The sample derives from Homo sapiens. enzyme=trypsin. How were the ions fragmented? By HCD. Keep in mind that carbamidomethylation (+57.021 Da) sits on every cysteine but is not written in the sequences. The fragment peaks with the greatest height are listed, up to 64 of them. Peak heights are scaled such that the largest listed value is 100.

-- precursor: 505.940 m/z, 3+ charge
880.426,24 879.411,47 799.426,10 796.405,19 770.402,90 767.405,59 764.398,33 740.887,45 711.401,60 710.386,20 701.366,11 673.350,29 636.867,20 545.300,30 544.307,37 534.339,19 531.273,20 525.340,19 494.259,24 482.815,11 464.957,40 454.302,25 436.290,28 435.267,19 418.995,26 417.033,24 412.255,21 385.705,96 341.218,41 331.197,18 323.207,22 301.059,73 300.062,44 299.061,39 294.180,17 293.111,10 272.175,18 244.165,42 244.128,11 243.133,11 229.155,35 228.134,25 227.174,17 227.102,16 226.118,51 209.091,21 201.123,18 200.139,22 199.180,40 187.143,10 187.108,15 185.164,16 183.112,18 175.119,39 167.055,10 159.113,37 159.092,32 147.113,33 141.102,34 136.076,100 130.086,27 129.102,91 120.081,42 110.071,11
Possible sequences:
#1 QVLLYEPQ(deam)VNSPK [80%]
#2 QVLLYEPQVN(deam)SPK [15%]
The site of the modification is ambiguous.
Precursor neutral mass: 1514.798 Da
Annotated peaks for the first candidate: 147.113 is y1, 244.165 is y2, 331.197 is y3, 544.307 is y5, 673.350 is y6, 770.402 is y7, 385.705 is y7(2+), 228.134 is b2, 341.218 is b3, 454.302 is b4, 129.102 is y1-H2O, 130.086 is y1-NH3, 323.207 is b3-H2O, 436.290 is b4-H2O, 200.139 is a2, 136.076 is imm Y